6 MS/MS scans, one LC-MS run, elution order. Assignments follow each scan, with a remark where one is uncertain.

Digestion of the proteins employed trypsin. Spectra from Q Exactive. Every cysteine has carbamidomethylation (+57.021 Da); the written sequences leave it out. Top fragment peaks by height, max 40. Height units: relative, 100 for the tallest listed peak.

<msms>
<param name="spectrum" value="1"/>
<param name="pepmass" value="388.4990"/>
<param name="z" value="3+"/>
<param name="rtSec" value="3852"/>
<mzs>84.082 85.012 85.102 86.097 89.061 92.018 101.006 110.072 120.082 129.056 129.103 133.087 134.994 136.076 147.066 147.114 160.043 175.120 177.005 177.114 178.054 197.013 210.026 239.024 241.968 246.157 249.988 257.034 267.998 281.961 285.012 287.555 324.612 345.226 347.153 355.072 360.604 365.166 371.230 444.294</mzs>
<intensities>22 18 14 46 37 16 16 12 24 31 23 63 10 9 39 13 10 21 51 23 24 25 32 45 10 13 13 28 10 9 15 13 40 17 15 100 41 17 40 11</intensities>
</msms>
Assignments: no ion series assigned
Candidates, best first: no reliable match

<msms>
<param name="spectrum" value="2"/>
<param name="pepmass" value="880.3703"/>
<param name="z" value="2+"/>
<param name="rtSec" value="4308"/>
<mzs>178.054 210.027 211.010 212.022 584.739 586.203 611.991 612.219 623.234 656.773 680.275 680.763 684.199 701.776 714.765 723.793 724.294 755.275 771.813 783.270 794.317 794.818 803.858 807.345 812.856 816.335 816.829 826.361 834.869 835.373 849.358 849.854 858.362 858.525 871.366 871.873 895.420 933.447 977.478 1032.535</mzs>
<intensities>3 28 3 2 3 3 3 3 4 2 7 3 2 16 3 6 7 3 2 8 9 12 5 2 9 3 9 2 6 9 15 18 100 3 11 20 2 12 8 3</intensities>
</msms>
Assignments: no ion series assigned
Candidates, best first: unassigned

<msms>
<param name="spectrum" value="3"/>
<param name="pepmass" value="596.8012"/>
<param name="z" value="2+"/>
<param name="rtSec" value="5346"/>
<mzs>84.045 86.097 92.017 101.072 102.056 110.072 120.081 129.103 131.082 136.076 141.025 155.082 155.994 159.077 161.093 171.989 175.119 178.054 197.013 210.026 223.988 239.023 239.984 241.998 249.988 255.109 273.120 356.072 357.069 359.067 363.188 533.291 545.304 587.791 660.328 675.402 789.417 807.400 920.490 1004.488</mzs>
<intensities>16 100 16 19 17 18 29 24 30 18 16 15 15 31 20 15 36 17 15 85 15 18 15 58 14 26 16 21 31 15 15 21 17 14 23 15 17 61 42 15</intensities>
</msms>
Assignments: y1 at 175.119 | y4 at 545.304 | y5 at 660.328 | y6 at 807.400 | y7 at 920.490 | b3 at 273.120 | b3-H2O at 255.109 | parent-H2O(2+) at 587.791 | imm(E-H2O) at 84.045 | imm(L/I) at 86.097 | imm(Q) at 101.072 | imm(E) at 102.056 | imm(F) at 120.081
Candidates, best first:
- NGTIFDQIER - 95%

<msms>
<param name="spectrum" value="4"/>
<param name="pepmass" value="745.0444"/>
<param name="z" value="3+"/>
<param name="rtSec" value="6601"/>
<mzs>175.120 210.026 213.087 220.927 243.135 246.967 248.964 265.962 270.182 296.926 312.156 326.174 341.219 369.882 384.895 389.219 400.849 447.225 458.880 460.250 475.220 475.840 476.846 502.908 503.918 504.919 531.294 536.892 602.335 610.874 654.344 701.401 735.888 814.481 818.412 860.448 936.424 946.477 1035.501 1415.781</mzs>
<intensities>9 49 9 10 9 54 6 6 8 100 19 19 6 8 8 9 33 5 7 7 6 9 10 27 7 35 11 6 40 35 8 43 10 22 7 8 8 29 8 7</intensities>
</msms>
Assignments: y3 at 389.219 | y4 at 460.250 | y5 at 531.294 | y6 at 602.335 | y7 at 701.401 | y8 at 814.481 | b2 at 243.135 | b7 at 818.412 | b3-H2O at 326.174 | PDV internal at 312.156 | PDVY internal at 475.220
Candidates, best first:
- ELTPDVYPMTSNALVAAANQK - 90%

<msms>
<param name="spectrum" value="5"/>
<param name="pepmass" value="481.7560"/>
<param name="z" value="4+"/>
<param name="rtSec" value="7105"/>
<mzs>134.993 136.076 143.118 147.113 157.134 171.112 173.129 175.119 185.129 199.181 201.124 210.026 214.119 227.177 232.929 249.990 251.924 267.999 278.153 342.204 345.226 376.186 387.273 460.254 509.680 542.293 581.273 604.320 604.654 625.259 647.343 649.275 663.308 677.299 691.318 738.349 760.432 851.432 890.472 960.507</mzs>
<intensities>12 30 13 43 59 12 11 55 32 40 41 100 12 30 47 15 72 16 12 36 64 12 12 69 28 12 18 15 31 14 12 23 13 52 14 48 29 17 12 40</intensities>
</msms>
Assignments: y1 at 147.113 | y5 at 647.343 | y6 at 760.432 | y8 at 960.507 | y14(3+) at 542.293 | y16(3+) at 604.320 | b2 at 171.112 | b7 at 738.349 | b8 at 851.432 | a2 at 143.118 | y16(3+)+i at 604.654
Candidates, best first:
- LGEHTAEILAELEKNEK - 95%

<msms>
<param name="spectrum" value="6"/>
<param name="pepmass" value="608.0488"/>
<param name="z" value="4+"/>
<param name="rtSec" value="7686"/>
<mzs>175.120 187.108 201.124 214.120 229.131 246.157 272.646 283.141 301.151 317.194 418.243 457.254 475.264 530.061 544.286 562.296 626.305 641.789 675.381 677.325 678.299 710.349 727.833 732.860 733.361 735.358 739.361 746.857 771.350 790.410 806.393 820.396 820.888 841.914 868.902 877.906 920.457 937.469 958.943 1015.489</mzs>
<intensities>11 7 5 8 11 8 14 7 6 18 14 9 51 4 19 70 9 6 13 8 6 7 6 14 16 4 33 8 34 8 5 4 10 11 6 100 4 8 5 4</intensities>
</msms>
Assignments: no ion series assigned
Candidates, best first: no reliable match